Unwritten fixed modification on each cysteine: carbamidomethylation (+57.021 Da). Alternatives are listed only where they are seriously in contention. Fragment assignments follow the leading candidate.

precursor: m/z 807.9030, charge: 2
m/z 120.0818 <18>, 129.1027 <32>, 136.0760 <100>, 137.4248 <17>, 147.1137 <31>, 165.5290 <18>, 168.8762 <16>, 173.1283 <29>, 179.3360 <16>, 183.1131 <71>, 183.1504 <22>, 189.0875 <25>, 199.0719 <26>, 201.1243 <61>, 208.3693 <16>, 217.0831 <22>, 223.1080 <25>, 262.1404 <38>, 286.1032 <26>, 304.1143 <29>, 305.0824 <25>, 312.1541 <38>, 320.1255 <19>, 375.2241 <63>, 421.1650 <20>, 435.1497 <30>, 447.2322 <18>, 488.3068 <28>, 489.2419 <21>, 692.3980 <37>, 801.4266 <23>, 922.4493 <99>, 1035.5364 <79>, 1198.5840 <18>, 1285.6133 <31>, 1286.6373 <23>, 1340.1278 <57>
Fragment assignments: y1 +K at 147.1137; y2 +D at 262.1404; y3 +L at 375.2241; y4 +I at 488.3068; y6 +GF at 692.3980; y8 +DD at 922.4493; y9 +L at 1035.5364; y10 +Y at 1198.5840; y11 +S at 1285.6133; b2 +LS at 201.1243; y1-H2O at 129.1027; b2-H2O at 183.1131; b3-H2O at 312.1541; a2 at 173.1283; int(SE-CO) at 189.0875; int(SE-H2O) at 199.0719; int(SE) at 217.0831; int(SES-H2O) at 286.1032; int(SES) at 304.1143; int(DGF) at 320.1255; int(DDGF) at 435.1497; imm F at 120.0818; imm Y at 136.0760
Best candidate: LSESYLDDGFILDK
Estimated probability: 99%
Mods: none; Chemical formula: C73H111N15O26; Theoretical neutral mass: 1613.7825 Da; Bond coverage: 10 of 13; Protein match: CCT-beta (SMACR_03648, A0A8S9A137)

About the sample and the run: The sample under study is from Sordaria macrospora. The sample: genotype: wild type; medium: SWG medium. The protease here was trypsin. Instrument = Q Exactive HF; fragmentation = HCD.